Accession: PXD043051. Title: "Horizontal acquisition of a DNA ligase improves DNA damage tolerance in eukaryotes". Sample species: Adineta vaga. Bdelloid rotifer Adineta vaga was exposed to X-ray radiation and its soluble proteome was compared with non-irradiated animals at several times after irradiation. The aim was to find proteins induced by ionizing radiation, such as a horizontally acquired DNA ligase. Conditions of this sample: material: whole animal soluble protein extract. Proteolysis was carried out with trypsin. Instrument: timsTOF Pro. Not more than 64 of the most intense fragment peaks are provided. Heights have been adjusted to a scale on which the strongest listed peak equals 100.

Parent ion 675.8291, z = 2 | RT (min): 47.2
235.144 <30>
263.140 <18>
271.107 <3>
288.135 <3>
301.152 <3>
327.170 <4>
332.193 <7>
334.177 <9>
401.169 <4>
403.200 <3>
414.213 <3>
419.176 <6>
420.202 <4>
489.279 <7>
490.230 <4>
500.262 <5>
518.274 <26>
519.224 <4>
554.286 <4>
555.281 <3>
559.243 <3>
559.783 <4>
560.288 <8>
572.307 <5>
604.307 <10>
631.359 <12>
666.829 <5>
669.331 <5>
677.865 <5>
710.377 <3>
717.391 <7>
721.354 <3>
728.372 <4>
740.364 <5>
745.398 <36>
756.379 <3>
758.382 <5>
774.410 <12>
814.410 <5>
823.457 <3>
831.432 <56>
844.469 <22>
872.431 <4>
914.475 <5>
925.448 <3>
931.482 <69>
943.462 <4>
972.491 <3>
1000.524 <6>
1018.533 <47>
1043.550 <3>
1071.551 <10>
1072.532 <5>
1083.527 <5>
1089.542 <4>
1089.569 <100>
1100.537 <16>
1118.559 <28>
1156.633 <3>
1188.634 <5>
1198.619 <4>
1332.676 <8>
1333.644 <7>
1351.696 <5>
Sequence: TMWTGGLDNTVR
Probability correct: 99%
Chemical formula: C57H91N17O19S
Share of listed intensity explained: 21%
Bond coverage: 7 of 11
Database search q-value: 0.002
Measured neutral mass: 1349.644 Da
Ions assigned: b3-18 = 401.169; b3 = 419.176; y4 = 489.279; y10^2 = 559.783; y5 = 604.307; parent-18^2 = 666.829; y6 = 717.391; y7 = 774.410; y8-17 = 814.410; y8 = 831.432; y9-18 = 914.475; y10 = 1118.559
Further peaks fit a co-eluting peptide: YVASSVNLWNAK (2+), giving b2 = 263.140; y3 = 332.193; b3 = 334.177; y4 = 518.274; y5 = 631.359; b7 = 721.354; y6 = 745.398; y7 = 844.469; y9 = 1018.533; y10 = 1089.569; y11 = 1188.634